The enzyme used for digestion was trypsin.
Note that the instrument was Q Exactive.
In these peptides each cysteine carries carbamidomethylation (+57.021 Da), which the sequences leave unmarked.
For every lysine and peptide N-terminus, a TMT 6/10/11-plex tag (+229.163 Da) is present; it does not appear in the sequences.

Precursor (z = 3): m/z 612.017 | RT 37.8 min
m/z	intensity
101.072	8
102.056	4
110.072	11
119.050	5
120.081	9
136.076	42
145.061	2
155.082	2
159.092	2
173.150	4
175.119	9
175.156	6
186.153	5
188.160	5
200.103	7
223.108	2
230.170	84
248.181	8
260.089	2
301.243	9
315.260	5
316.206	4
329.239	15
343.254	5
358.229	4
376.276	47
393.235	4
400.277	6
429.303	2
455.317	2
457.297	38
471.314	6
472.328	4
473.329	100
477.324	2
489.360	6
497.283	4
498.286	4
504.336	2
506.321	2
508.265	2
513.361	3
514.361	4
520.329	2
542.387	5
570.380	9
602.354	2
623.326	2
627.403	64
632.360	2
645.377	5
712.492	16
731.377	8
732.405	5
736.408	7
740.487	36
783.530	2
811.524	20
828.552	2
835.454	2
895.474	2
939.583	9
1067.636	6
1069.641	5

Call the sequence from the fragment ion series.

Precursor m/z = 612.017, charge = 3+, neutral mass = 1833.029 Da.

The y series goes from the C-terminus, and its starting value is water plus a proton (19.018):
y1 376.276: +357.258 = K(+229.16)
y2 473.329: +97.053 = P
y4 645.377: +172.048 = possibly D + G
y5 732.405: +87.028 = S
y6 895.474: +163.069 = Y
Delta mass, final y ion to intact peptide (MH+): 938.56 = a gap (residues unknown)

Reading from the N-terminal end, the b series starts at a proton (1.007):
b1 329.239: +328.232 = V with the terminal +229.16
b2 457.297: +128.058 = Q
b3 570.380: +113.083 = L/I
b4 627.403: +57.023 = G
b5 740.487: +113.084 = L/I
b6 811.524: +71.037 = A
b7 939.583: +128.059 = Q

So far the sequence reads VQLGLAQYS<gap 172.048>PK, with masses in place of the unread parts. L = Leu or Ile.

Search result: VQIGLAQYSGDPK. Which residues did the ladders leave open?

Gap 172.048 -> GD (172.048)
Its calculated mass is 1833.040 Da, and the precursor gives 1833.029.

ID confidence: very high
Peak assignments:
ion	m/z
Q immonium	101.07
Y immonium	136.08
internal-SG	145.06
internal-AQ	200.10
intact tag	230.17
internal-SGD	260.09
a1	301.24
b1	329.24
y1	376.28
a2	429.30
y2-H2O	455.32
b2	457.30
y2	473.33
a3	542.39
b3	570.38
b4	627.40
y4	645.38
a5	712.49
y5	732.41
b5	740.49
a6	783.53
b6	811.52
y6	895.47
b7	939.58